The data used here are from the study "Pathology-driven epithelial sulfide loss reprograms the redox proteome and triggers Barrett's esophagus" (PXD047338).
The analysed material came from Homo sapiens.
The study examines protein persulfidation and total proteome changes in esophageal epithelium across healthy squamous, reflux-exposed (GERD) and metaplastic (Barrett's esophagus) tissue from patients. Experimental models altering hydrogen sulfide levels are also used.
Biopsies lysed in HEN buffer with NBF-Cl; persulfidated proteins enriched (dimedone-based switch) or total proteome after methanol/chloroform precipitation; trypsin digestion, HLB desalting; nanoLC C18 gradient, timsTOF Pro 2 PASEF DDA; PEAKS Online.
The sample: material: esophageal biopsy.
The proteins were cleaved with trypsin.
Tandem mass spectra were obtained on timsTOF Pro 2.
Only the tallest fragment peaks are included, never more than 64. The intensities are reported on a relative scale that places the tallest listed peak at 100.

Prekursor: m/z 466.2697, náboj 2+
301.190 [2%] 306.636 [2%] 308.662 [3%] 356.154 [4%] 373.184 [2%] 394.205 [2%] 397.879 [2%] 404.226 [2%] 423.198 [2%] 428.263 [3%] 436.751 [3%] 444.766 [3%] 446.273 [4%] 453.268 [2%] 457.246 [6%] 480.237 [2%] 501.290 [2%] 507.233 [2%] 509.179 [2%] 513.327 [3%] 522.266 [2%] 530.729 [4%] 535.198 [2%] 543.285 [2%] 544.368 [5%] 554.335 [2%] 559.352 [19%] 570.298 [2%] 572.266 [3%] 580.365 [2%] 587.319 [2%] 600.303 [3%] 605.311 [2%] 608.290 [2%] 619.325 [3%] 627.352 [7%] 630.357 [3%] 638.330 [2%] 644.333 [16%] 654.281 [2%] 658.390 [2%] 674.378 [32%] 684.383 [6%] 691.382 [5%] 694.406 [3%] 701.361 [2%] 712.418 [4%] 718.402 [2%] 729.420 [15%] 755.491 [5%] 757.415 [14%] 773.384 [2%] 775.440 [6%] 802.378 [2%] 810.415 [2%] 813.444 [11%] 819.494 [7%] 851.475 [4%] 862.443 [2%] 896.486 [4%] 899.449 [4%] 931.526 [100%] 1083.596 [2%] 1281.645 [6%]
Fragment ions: {"356.154": "b3-NH3+", "373.184": "b3+", "428.263": "y4-H2O+", "446.273": "y4+", "559.352": "y5+", "587.319": "b5+", "644.333": "b6+", "674.378": "y6+", "729.420": "a7+", "757.415": "b7+", "813.444": "y7-NH3+", "931.526": "precursor+"}
Peptide: TRDITGLR
Match probability: 0.99
Modifications: none
Formula: C38H70N14O13
Precursor error: +0.2 ppm
Intensity explained: 59%
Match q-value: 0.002
Source protein: Tenascin (TNC, P24821)
Residues: 1674-1681
Taxon: Homo sapiens
Precursor neutral mass: 930.525 Da
Order not shown by the fragments: T1-R2